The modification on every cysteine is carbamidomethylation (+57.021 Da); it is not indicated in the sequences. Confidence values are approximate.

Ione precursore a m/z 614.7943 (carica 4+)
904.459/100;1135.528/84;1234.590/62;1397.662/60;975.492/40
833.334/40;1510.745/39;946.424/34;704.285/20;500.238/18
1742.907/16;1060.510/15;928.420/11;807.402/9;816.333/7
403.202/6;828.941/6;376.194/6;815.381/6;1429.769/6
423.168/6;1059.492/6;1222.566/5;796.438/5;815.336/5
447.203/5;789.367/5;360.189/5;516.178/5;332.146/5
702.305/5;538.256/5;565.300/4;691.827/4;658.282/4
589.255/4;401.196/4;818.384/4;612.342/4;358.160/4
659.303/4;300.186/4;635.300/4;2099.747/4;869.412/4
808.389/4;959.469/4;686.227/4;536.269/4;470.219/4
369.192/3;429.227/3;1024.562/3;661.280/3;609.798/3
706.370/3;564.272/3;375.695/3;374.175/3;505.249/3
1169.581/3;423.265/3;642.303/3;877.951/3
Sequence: TGLEMGDELLYVCAPGHIMGHR
Certainty: secure
Molecular formula: C105H166N30O32S3 | Calculated mass: 2455.1447 Da | Precursor mass error: +1.4 ppm | Backbone bonds with an ion: 15 of 21 | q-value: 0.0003 | Protein match: Sushi domain-containing protein 5 (SUSD5, O60279) | Protein positions: 155-176 | Organism: Homo sapiens | Precursor neutral mass: 2455.148 Da
Marked peaks:
358.160,internal-DEL
369.192,y3
374.175,internal-LEM
375.695,y6 2+
401.196,b4
423.168,internal-YVC
500.238,y4
589.255,b6
642.303,y17 3+
704.285,b7
807.402,y7
815.336,b8-H2O
833.334,b8
904.459,y8
928.420,b9-H2O
946.424,b9
975.492,y9
1059.492,b10
1135.528,y10
1222.566,b11
1234.590,y11
1397.662,y12
1510.745,y13

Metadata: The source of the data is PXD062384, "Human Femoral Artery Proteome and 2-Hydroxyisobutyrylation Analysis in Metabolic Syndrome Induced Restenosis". Species sampled: Homo sapiens. The protein sample was treated with trypsin for digestion. Measurements were performed with timsTOF Pro as the instrument. Note that fragments of known charge are reported as if singly charged.